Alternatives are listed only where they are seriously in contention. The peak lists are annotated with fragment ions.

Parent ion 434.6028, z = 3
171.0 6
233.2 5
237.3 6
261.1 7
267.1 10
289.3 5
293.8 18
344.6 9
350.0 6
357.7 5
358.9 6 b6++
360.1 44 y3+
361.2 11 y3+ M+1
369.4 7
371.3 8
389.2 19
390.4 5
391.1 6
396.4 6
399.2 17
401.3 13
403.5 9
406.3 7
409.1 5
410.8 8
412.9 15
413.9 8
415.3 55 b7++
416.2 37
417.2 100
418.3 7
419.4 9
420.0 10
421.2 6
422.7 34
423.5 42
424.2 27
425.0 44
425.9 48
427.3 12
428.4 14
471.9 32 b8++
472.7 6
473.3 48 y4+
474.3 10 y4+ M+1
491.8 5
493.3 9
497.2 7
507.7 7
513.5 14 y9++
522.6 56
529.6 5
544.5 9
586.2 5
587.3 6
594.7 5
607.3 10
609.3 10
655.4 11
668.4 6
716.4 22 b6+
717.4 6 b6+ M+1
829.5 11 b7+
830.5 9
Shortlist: {"YLKPTILIANR": "99%"}
Matched intensity: 25%; Backbone bonds with an ion: 4 of 10; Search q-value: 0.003; Source protein: Pyruvate phosphate dikinase AMP/ATP-binding domain-containing protein (KP509_12G037200, A0A8T2TI61); Organism: Ceratopteris richardii; Observed mass: 1300.787 Da

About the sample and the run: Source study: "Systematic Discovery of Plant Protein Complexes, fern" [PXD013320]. Sample source (organism): Ceratopteris richardii. Recorded for this sample: run type: fraction series; material: frond extract; extract: native extract, size exclusion chromatography. Proteins were digested with trypsin. Instrument = Orbitrap Fusion. Fragment masses are of low resolution, good to about 0.5 m/z.